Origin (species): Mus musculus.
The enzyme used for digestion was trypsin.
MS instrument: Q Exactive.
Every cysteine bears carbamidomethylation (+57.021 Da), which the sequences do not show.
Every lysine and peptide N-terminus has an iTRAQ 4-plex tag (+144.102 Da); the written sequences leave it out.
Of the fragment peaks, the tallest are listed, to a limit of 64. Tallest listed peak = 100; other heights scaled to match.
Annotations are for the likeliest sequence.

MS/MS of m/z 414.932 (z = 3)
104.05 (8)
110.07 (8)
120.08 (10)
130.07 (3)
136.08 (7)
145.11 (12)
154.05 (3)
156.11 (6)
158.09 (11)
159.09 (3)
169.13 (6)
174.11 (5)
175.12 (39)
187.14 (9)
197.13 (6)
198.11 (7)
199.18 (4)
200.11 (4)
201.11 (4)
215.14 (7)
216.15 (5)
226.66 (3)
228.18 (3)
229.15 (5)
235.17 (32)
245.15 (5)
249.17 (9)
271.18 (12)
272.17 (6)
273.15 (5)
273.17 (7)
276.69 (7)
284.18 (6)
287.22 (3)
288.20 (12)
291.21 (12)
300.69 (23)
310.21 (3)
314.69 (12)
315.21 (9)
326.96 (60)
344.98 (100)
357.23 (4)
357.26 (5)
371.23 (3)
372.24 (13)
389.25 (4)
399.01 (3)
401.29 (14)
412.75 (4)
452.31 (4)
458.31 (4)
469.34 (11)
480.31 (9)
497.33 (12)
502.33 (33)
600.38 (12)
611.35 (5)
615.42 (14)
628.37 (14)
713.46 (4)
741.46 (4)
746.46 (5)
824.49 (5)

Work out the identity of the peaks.
175.12 y1, 288.20 y2, 401.29 y3, 502.33 y4, 615.42 y5, 746.46 y6, 497.33 b3, 249.17 b3++, 628.37 b4, 314.69 b4++, 741.46 b5, 371.23 b5++, 158.09 y1-NH3, 271.18 y2-NH3, 480.31 b3-NH3, 611.35 b4-NH3, 824.49 b6-H2O, 412.75 b6-H2O++, 469.34 a3, 600.38 a4, 713.46 a5, 104.05 Imm-M, 145.11 tag ion

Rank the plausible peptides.
RPVMLTLLR (confident, 99%)

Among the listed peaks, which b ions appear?
b3, b4 and b5.

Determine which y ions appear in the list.
y1, y2, y3, y4, y5 and y6.

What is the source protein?
E3 ubiquitin-protein ligase HUWE1 (Huwe1, Q7TMY8), residues 1676 to 1684.